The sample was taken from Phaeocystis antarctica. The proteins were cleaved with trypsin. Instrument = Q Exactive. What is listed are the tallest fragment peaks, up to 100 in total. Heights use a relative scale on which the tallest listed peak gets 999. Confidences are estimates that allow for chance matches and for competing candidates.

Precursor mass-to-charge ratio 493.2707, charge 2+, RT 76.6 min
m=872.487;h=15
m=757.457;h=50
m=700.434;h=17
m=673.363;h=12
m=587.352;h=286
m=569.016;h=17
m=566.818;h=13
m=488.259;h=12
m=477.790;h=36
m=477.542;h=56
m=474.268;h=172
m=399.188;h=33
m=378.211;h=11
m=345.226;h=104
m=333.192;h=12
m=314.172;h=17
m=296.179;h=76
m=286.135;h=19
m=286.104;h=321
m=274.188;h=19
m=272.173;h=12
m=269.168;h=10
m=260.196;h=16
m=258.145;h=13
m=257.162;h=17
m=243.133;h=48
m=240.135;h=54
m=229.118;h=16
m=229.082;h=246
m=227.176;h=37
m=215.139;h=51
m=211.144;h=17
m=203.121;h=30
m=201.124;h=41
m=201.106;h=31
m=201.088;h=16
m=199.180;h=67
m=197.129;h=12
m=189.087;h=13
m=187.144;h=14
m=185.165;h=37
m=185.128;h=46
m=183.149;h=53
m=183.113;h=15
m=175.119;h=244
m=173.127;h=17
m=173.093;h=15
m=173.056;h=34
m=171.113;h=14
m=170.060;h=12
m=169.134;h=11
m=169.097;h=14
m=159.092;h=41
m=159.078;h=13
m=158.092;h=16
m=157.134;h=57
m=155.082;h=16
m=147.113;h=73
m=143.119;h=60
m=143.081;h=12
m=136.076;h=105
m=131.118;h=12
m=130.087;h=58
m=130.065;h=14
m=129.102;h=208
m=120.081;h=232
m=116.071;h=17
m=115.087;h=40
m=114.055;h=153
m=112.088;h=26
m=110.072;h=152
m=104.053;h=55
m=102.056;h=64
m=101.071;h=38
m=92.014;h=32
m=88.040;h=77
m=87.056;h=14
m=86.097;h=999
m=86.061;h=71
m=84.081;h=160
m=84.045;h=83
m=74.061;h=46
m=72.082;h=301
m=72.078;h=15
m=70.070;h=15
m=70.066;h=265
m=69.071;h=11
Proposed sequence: [+42.0106]-ADGLLEAVR
Match confidence: very strong
Runners-up: n/a
Molecular formula: C42H72N12O15 | Intensity explained: 60% | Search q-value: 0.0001 | Protein match: FAD linked oxidase N-terminal domain-containing protein (PANT1444_LOCUS16395, A0A7S0HVH6) | Stretches of unproven order: none
Annotated peaks: 72.082 (imm V), 84.045 (imm E-H2O), 86.061 (a1), 86.097 (imm L/I), 88.040 (imm D), 102.056 (imm E), 112.088 (imm R-NH3), 114.055 (b1), 143.119 (internal GL-CO), 158.092 (y1-NH3), 171.113 (internal GL), 173.056 (internal DG), 175.119 (y1), 199.180 (internal LL-CO), 201.088 (a2), 215.139 (internal LE-CO), 227.176 (internal LL), 229.082 (b2), 243.133 (internal LE), 257.162 (y2-NH3), 274.188 (y2), 286.104 (b3), 314.172 (internal LEA), 345.226 (y3), 399.188 (b4), 474.268 (y4), 587.352 (y5), 700.434 (y6), 757.457 (y7), 872.487 (y8)